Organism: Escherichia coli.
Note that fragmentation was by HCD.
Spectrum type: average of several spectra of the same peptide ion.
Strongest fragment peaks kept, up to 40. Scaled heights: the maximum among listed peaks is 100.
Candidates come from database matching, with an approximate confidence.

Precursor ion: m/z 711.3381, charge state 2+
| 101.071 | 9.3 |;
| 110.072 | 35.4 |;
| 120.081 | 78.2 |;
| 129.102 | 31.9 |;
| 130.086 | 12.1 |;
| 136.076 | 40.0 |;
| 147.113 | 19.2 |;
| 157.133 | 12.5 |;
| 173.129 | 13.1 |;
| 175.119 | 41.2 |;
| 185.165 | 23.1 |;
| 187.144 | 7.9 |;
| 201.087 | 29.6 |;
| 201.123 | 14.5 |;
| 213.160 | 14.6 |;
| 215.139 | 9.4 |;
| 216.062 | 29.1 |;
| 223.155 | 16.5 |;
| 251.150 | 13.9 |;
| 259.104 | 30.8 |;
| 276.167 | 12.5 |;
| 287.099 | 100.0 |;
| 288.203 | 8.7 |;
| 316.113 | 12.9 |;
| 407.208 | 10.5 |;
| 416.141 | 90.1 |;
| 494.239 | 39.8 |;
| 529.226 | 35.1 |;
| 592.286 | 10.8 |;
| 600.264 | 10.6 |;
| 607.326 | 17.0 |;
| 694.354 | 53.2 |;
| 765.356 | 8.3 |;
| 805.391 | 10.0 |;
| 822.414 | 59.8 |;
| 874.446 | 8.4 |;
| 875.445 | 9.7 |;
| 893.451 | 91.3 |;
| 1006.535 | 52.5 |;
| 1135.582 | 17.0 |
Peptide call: [Carbamyl]-GDAELAQSISMTR
Est. probability: 99%
Elemental formula: C56H96N18O23S
Bonds covered: 11 of 12
From protein: Biotin carboxylase (accC, P24182)
Residues: 174-186
Species: Escherichia coli
Order taken from the database: G1-D2
Annotated peaks: 101.071 -> immonium Q; 173.129 -> internal SI-CO; 175.119 -> y1; 201.087 -> internal AE; 201.123 -> internal SI; 216.062 -> b2; 259.104 -> a3; 276.167 -> y2; 287.099 -> b3; 316.113 -> internal DAE; 407.208 -> y3; 416.141 -> b4; 494.239 -> y4; 529.226 -> b5; 600.264 -> b6; 607.326 -> y5; 694.354 -> y6; 805.391 -> y7-NH3; 822.414 -> y7; 875.445 -> y8-H2O; 893.451 -> y8; 1006.535 -> y9; 1135.582 -> y10